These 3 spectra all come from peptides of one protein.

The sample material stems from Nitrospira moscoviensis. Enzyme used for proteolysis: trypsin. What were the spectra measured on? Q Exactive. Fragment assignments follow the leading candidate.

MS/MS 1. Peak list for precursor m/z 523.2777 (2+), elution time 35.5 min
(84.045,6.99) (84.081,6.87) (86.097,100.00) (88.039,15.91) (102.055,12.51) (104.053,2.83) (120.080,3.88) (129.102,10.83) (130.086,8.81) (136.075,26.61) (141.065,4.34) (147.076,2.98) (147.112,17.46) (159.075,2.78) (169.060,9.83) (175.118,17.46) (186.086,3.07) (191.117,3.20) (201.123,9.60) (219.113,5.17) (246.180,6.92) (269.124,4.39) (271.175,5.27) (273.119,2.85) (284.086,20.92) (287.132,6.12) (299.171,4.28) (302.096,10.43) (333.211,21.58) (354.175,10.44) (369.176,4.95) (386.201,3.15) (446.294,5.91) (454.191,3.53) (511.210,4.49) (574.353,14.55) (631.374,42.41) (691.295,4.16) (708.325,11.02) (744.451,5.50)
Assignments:
84.045,E-H2O immonium
84.081,K-NH3 immonium
86.097,L/I immonium
88.039,D immonium
102.055,a1
129.102,y1-H2O
130.086,y1-NH3
147.112,y1
159.075,a2
169.060,b2-H2O
186.086,int GGA
201.123,int IS
246.180,y2
284.086,b3-H2O
299.171,int LGGA
302.096,b3
333.211,y3
446.294,y4
454.191,b5-H2O
511.210,b6-H2O
574.353,y6
631.374,y7
744.451,y8
Putative peptide: EGDLGGAISVK
Chance of being right: 99%

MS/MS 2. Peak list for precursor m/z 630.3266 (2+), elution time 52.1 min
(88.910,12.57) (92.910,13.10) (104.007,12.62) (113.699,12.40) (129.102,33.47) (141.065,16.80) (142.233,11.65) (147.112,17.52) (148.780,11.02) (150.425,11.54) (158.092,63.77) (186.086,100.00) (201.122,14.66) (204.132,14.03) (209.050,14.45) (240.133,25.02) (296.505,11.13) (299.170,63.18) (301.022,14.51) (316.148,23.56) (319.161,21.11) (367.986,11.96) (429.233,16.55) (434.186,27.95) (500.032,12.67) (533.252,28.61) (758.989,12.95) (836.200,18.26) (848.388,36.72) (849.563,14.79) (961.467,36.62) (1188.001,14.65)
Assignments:
129.102,y1-H2O
147.112,y1
158.092,a2
186.086,b2
201.122,int IS
204.132,y2
299.170,b3
316.148,int SEV
319.161,y3
429.233,int ISEV
434.186,y4
533.252,y5
848.388,y8
961.467,y9
Putative peptide: NAIISEVVDDGK
Chance of being right: 99%

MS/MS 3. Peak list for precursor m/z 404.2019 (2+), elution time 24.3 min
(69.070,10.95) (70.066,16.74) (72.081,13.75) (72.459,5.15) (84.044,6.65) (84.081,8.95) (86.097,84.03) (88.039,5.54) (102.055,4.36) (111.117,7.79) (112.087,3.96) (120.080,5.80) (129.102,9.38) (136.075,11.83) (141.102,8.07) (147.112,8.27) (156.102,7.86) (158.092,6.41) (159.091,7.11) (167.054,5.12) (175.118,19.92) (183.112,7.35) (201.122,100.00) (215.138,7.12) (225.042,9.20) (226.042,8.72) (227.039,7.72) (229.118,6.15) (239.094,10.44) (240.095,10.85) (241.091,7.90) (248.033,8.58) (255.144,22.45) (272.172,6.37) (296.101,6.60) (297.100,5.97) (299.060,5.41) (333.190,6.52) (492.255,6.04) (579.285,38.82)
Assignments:
70.066,P immonium
86.097,L/I immonium
88.039,a1
112.087,R-NH3 immonium
136.075,Y immonium
158.092,y1-NH3
175.118,y1
201.122,a2
229.118,b2
255.144,y2-NH3
272.172,y2
492.255,y4
579.285,y5
Putative peptide: DISGYPR
Chance of being right: 95%

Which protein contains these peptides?
Tll0287-like domain-containing protein (NITMOv2_1386, A0A0K2GA34).

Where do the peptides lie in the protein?
NAIISEVVDDGK (187-198), DISGYPR (224-230), EGDLGGAISVK (235-245).

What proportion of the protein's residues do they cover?
The peptides include 30 of the 249 residues of the protein (12%).